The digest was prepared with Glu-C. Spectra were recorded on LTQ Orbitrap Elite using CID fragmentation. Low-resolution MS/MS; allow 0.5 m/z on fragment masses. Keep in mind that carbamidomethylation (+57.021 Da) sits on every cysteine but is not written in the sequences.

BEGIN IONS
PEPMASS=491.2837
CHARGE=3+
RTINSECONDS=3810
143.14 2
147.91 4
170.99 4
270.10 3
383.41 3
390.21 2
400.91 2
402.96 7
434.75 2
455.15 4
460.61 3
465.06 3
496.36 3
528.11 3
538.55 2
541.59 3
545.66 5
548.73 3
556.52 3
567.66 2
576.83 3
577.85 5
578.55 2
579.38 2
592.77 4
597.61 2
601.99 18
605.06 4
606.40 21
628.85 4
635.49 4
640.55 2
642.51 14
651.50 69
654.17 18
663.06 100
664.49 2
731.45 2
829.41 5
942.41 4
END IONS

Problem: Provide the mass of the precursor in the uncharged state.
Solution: That works out to 1470.829 Da: (m/z − 1.00728) × 3.

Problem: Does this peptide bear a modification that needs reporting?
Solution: None to report.

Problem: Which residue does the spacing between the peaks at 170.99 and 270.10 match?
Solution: Delta = 99.11; match: valine (V) (residue mass 99.07).

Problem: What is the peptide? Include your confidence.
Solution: GIVILKKNTEDIE (near certain)

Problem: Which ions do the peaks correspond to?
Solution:
143.14	a2
147.91	y1
170.99	b2
270.10	b3
496.36	b5
548.73	b10 2+
601.99	y10 2+
642.51	y11-H2O 2+
651.50	y11 2+
654.17	b12-H2O 2+ or b12-NH3 2+
663.06	b12 2+

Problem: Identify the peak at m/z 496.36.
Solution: The ion observed at m/z 496.36 is b5. It represents the first 5 residues (GIVIL), charge 1+.

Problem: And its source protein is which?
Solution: 26S proteasome regulatory subunit rpn1 (rpn1, P87048), residues 876 to 888.